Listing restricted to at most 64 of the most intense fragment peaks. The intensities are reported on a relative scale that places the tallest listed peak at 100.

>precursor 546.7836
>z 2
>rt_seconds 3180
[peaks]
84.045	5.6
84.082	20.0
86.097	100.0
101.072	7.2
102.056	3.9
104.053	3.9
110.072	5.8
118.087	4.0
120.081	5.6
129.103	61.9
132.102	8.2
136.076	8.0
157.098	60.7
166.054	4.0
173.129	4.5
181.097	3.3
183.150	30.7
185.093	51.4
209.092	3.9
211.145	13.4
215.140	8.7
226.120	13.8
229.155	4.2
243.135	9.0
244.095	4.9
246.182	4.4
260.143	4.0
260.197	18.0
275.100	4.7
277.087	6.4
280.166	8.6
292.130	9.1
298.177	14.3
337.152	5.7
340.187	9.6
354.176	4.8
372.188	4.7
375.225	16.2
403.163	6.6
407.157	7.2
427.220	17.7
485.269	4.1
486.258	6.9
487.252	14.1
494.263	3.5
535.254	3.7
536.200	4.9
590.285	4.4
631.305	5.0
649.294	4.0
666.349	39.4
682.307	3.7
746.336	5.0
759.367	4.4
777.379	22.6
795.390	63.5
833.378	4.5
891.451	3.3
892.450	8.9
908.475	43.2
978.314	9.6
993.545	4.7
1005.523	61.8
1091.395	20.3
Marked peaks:
m/z 132.102: y1
m/z 260.197: y2
m/z 375.225: y3
m/z 666.349: y5
m/z 795.390: y6
m/z 908.475: y7
m/z 1005.523: y8
m/z 185.093: b2
m/z 298.177: b3
m/z 427.220: b4
m/z 590.285: b5
m/z 833.378: b7
m/z 485.269: y4-H2O
m/z 486.258: y4-NH3
m/z 777.379: y6-H2O
m/z 891.451: y7-NH3
m/z 494.263: y8-H2O++
m/z 280.166: b3-H2O
m/z 157.098: a2
m/z 183.150: internal-PI-CO
m/z 211.145: internal-PI
m/z 215.140: internal-IE-CO
m/z 243.135: internal-IE
m/z 244.095: internal-QD
m/z 292.130: internal-YQ
m/z 340.187: internal-PIE
m/z 372.188: internal-QDK
m/z 407.157: internal-YQD
m/z 535.254: internal-YQDK
m/z 536.200: internal-EYQD
m/z 746.336: internal-PIEYQD
m/z 84.045: Imm-E-H2O
m/z 84.082: Imm-K-NH3
m/z 86.097: Imm-L/I
m/z 101.072: Imm-Q
m/z 102.056: Imm-E
m/z 136.076: Imm-Y
ID: SPIEYQDKL, probability 0.99
Modified residues: none; Calculated monoisotopic mass: 1091.5499 Da; Error: +2.5 ppm; Backbone bonds with an ion: 8 of 8; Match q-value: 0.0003; Protein's organism: Homo sapiens

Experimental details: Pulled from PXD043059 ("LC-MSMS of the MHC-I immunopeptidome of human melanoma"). Source species: Homo sapiens. Recorded for this sample: extract: MHC class I immunoprecipitated peptides. The peptides went into the measurement without being digested by a protease. Data acquired on orbitrap.